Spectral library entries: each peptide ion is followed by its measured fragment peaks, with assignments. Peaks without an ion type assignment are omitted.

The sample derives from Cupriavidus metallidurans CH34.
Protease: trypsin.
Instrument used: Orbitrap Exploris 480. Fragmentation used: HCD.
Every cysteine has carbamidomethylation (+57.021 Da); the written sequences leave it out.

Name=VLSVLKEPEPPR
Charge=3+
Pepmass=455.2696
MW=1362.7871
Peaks
159.113, 36 int SV-CO | 175.119, 29 y1 | 185.165, 88 a2 | 187.107, 31 int SV | 213.160, 22 b2 |
242.186, 28 int LK | 272.171, 9 y2 | 282.181, 15 b3-H2O | 298.164, 9 y5^2 | 300.192, 10 b3 |
352.200, 10 y3-NH3 | 369.224, 58 y3 | 426.733, 9 y7^2 | 576.322, 13 y10^2 | 595.319, 100 y5 |
706.357, 9 y6-H2O | 724.362, 56 y6 | 852.460, 30 y7 | 965.547, 19 y8
Match probability: 0.99

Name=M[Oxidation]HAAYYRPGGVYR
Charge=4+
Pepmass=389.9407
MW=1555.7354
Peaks
155.082, 13 int PG | 158.092, 13 y1-NH3 | 175.119, 55 y1 | 209.103, 18 int HA | 221.103, 21 b2-CH4SO |
285.102, 37 b2 | 292.141, 19 b3-CH4SO | 311.172, 11 int PGGV | 320.170, 11 y2-H2O | 321.156, 16 y2-NH3 |
338.183, 74 y2 | 356.138, 40 b3 | 363.178, 14 b4-CH4SO | 402.727, 32 y7^2 | 427.176, 26 b4 |
484.258, 100 y8^2 | 551.292, 9 y5 | 565.792, 30 y9^2 | 648.346, 37 y6
Match probability: 0.99

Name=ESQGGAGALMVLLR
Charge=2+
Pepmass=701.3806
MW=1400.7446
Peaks
175.119, 48 y1 | 186.087, 15 int QG | 198.087, 9 int SQ-H2O | 199.070, 12 b2-H2O | 216.098, 14 int SQ |
243.107, 8 int QGG | 288.202, 15 y2 | 327.130, 34 b3-H2O | 384.150, 15 b4-H2O | 401.286, 28 y3 |
441.175, 12 b5-H2O | 500.356, 16 y4 | 569.227, 9 b7-H2O | 584.831, 8 y12-NH3^2 | 631.397, 32 y5 |
744.481, 38 y6 | 815.516, 16 y7 | 872.540, 93 y8 | 943.582, 31 y9 | 1000.594, 42 y10 |
1057.616, 100 y11
Match probability: 0.99